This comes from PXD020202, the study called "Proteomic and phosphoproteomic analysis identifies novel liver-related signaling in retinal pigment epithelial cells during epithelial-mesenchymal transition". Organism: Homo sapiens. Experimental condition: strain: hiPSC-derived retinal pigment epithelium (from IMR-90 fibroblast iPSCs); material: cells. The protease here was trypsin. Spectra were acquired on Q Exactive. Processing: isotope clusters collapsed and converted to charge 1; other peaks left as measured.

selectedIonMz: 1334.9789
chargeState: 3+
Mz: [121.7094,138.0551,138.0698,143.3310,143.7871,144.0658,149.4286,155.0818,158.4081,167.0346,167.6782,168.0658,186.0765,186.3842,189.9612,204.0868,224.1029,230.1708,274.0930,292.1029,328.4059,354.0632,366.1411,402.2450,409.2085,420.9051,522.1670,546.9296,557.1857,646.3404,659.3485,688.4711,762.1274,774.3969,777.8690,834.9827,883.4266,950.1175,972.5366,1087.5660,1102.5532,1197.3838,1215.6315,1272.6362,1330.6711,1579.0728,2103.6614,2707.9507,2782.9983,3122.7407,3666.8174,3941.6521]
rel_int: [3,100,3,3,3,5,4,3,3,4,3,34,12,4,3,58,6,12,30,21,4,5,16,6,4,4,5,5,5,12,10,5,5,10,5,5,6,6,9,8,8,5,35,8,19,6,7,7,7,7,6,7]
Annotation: b10 = 1215.6315; y11 = 1330.6711; b4 = 646.3404; cleaved tag = 230.1708; b5 = 774.3969; y5 = 659.3485; b7 = 972.5366; b8 = 1087.5660; b11 = 1272.6362; y9 = 1102.5532; y3 = 402.2450
Ranking:
1. (+229.16)-FPGDQVVN(+0.98)GAGPELS(+79.97)TGPSPGSPTLDIDQSIEQLNR, 0.70
2. (+229.16)-FPGDQVVNGAGPELSTGPSPGS(+79.97)PTLDIDQSIEQLNR with an M+1 precursor, 0.05
3. (+229.16)-FPGDQVVNGAGPELSTGPS(+79.97)PGSPTLDIDQSIEQLNR with an M+1 precursor, 0.05
Source protein: Tensin-3 (TNS3, Q68CZ2); Species: Homo sapiens; Observed mass: 4001.915 Da